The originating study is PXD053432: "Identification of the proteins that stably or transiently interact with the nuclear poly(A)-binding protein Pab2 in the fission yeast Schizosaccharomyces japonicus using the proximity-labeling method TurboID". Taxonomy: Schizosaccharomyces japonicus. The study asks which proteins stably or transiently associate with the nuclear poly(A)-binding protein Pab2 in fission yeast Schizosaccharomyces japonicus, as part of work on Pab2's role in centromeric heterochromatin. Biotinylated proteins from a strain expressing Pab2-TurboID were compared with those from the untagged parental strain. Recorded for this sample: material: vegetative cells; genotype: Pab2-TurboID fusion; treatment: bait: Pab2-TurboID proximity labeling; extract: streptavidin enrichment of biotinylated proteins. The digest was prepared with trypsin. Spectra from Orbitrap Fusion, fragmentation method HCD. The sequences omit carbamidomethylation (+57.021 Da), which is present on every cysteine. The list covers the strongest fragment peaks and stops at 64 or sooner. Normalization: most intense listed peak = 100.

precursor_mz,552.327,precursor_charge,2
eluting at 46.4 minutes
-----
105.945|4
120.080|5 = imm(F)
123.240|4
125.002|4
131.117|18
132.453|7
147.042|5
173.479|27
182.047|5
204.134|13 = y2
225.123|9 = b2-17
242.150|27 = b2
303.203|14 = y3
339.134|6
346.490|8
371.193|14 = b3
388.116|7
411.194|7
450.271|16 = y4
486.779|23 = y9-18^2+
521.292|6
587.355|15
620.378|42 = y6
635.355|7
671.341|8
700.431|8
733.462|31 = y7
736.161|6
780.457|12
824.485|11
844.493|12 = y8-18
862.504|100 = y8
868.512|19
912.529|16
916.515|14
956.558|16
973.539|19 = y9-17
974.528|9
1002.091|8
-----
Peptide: LQELGLFVGK (near certain)
From protein: Valine--tRNA ligase, mitochondrial (vrs1, B6JVM8) | Location: 441-450 | Protein's organism: Schizosaccharomyces japonicus | Precursor neutral mass: 1102.639 Da